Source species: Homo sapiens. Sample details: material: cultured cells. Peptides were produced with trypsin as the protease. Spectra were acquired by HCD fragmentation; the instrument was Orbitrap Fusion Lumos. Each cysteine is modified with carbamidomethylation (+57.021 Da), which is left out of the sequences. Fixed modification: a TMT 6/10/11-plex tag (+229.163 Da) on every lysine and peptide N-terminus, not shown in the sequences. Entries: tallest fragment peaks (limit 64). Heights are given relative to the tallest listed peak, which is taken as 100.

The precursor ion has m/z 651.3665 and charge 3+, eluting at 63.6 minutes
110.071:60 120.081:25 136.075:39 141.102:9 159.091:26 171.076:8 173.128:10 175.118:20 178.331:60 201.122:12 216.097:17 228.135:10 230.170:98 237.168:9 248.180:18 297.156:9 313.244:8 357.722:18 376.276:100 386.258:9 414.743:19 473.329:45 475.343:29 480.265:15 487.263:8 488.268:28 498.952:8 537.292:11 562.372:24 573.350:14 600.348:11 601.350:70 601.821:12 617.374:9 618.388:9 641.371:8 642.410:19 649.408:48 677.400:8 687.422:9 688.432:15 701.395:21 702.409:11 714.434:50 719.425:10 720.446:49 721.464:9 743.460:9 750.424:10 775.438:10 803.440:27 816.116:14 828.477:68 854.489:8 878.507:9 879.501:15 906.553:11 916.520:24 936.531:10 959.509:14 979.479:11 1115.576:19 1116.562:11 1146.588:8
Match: SGNIINMSSVASSVK
Confidence: 99%
Other possibilities: n/a
PTMs: only the fixed ones
Calculated mass: 1951.0814 Da
Bonds covered: 11 of 14
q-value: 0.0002
Neutral mass: 1951.078 Da
Labelled peaks:
110.071 60 n/a
120.081 25 n/a
136.075 39 n/a
141.102 9 n/a
159.091 26 n/a
171.076 8 n/a
173.128 10 n/a
175.118 20 n/a
178.331 60 n/a
201.122 12 n/a
216.097 17 n/a
228.135 10 n/a
230.170 98 cleaved tag
237.168 9 n/a
248.180 18 n/a
297.156 9 n/a
313.244 8 n/a
357.722 18 n/a
376.276 100 y1
386.258 9 n/a
414.743 19 n/a
473.329 45 n/a
475.343 29 y2
480.265 15 n/a
487.263 8 n/a
488.268 28 b3
498.952 8 n/a
537.292 11 n/a
562.372 24 y3
573.350 14 n/a
600.348 11 n/a
601.350 70 b4
601.821 12 n/a
617.374 9 n/a
618.388 9 n/a
641.371 8 n/a
642.410 19 n/a
649.408 48 y4
677.400 8 n/a
687.422 9 n/a
688.432 15 n/a
701.395 21 n/a
702.409 11 n/a
714.434 50 b5
719.425 10 n/a
720.446 49 y5
721.464 9 n/a
743.460 9 n/a
750.424 10 n/a
775.438 10 n/a
803.440 27 n/a
816.116 14 n/a
828.477 68 b6
854.489 8 n/a
878.507 9 n/a
879.501 15 n/a
906.553 11 y7
916.520 24 n/a
936.531 10 n/a
959.509 14 b7
979.479 11 n/a
1115.576 19 b9-H2O
1116.562 11 b9-NH3
1146.588 8 n/a